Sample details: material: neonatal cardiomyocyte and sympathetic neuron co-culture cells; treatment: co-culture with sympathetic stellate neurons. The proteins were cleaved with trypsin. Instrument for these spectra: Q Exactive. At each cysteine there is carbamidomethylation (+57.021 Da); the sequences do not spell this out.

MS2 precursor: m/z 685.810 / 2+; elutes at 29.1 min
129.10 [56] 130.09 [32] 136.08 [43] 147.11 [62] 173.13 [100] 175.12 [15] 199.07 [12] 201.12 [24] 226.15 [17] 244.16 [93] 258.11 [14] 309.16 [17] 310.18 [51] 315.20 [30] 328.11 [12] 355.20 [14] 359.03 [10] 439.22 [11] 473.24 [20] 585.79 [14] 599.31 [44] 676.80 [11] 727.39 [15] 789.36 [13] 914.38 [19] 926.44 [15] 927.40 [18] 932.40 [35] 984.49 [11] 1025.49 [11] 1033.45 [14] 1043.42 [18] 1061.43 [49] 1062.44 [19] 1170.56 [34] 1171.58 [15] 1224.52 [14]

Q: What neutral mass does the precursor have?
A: With 1.00728 as the proton mass, (m/z − 1.00728) × 2 = 1369.605 Da.

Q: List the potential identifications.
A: ESEVSREDEYK - 0.90

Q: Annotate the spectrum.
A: y1-H2O+ = 129.10, y1-NH3+ = 130.09, Y immonium = 136.08, y1+ = 147.11, b2-H2O+ = 199.07, y2+ = 310.18, b3-H2O+ = 328.11, y3+ = 439.22, precursor-H2O++ = 676.80, b8-H2O+ = 914.38, y7+ = 926.44, b8+ = 932.40, y8+ = 1025.49, a9+ = 1033.45, b9-H2O+ = 1043.42, b9+ = 1061.43, b10+ = 1224.52

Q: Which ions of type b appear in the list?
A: b8, b9 and b10.

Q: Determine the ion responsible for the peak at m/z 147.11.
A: The ion at m/z 147.11 is y1+, corresponding to the last residue (K), charge 1+.

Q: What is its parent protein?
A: Protein phosphatase 1 regulatory subunit 12A (Ppp1r12a, Q10728), residues 746 to 756.